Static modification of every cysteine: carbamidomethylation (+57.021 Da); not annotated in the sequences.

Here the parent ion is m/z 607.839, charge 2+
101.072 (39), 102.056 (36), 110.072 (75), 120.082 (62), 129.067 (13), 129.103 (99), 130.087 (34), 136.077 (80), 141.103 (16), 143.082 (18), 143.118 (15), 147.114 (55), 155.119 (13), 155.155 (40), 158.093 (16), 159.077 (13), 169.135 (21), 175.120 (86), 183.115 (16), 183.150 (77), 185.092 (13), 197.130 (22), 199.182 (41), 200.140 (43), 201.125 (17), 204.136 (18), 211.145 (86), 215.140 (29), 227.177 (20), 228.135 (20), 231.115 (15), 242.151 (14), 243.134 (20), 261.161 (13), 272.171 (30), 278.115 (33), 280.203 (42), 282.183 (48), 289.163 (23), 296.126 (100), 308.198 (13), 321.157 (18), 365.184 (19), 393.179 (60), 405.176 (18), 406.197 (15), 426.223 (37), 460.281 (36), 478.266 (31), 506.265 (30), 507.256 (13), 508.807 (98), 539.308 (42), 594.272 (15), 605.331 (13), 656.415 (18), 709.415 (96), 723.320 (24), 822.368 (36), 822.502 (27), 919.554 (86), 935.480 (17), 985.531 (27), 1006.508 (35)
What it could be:
  (pyro)-QSPPLVALHNR 0.99
PTMs: cyclisation to pyroglutamate on the N-terminus | Molecular formula: C54H87N17O15 | Monoisotopic mass: 1213.6568 Da | Cleavages seen: 9 of 10 | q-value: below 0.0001 | Stretches of unproven order: Q1-S2
Interpreted peaks: Q immonium = 101.072 | H immonium = 110.072 | y_1-NH3 = 158.093 | y_1 = 175.120 | b_3-H2O = 278.115 | y_2 = 289.163 | b_3 = 296.126 | int. PPL = 308.198 | a_4 = 365.184 | b_4 = 393.179 | y_3 = 426.223 | y_8++ = 460.281 | a_5 = 478.266 | b_5 = 506.265 | y_9++ = 508.807 | y_4 = 539.308 | b_6 = 605.331 | y_6 = 709.415 | y_7 = 822.502 | y_8 = 919.554

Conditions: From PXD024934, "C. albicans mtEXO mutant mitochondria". The biological material was derived from Candida albicans. Conditions of this sample: material: isolated mitochondria; extract: FASP trypsin digest. The peptides result from digestion with trypsin. Instrument: LTQ Orbitrap Elite; fragmentation: HCD.